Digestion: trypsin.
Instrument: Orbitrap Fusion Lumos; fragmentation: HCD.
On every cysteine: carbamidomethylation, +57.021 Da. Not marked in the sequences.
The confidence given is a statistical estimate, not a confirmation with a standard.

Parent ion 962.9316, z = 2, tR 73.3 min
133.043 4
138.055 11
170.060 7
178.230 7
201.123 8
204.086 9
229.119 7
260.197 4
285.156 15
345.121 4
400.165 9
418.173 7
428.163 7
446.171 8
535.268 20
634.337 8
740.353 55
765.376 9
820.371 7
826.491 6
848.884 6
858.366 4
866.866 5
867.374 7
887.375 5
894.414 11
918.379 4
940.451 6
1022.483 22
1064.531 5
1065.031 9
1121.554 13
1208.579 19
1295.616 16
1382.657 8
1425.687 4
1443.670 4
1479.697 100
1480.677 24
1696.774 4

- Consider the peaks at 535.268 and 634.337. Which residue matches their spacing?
  The distance between the peaks is 99.069, which fits the residue mass of valine (V), 99.068.

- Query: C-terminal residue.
  Arginine (R).

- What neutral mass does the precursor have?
  Mass (neutral) 1923.849 Da, computed as (m/z − 1.00728) × 2.

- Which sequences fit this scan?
  EVGCPSSSVQEMVSCLR (confident, 99%)

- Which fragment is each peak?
  imm C(cam) = 133.043, a2+ = 201.123, b2+ = 229.119, int. CPS = 345.121, b4-H2O+ = 428.163, b4+ = 446.171, y4+ = 535.268, y5+ = 634.337, y13++ = 740.353, y6+ = 765.376, y14++ = 820.371, y15++ = 848.884, y7+ = 894.414, y8+ = 1022.483, y9+ = 1121.554, y10+ = 1208.579, y11+ = 1295.616, y12+ = 1382.657, y13+ = 1479.697, y15+ = 1696.774

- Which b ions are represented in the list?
  b2 and b4.